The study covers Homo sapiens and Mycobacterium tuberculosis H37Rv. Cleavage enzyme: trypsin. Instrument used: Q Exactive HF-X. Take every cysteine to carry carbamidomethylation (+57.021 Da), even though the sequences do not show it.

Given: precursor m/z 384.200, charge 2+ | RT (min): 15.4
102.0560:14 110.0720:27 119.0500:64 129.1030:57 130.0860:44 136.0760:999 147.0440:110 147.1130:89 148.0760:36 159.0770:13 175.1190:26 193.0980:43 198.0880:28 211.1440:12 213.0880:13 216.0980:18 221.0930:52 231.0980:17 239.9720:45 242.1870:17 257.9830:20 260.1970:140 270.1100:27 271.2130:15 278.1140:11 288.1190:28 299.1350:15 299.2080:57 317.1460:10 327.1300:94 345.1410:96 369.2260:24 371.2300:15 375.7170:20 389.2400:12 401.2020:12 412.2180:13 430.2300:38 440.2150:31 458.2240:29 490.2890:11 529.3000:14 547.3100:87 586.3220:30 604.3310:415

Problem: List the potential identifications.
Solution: YGGTEIK (prob. 0.99)

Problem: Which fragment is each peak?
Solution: immonium E at 102.0560, y1-H2O at 129.1030, y1-NH3 at 130.0860, immonium Y at 136.0760, y1 at 147.1130, int. GT at 159.0770, a2 at 193.0980, int. GGT-H2O at 198.0880, int. TE-H2O at 213.0880, int. GGT at 216.0980, b2 at 221.0930, int. TE at 231.0980, y2-H2O at 242.1870, y2 at 260.1970, int. GTE-H2O at 270.1100, b3 at 278.1140, int. GTE at 288.1190, int. GGTE at 345.1410, y3-H2O at 371.2300, y3 at 389.2400, int. GTEI at 401.2020, y4 at 490.2890, y5-H2O at 529.3000, y5 at 547.3100, y6-H2O at 586.3220, y6 at 604.3310

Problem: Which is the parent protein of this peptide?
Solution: Co-chaperonin GroES (groES, P9WPE5, Mycobacterium tuberculosis), residues 74 to 80.

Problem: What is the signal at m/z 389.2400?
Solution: At m/z 389.2400: y3, corresponding to the last 3 residues (EIK), charge 1+.

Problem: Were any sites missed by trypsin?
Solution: No site was missed.

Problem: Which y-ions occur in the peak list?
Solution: y1, y2, y3, y4, y5 and y6.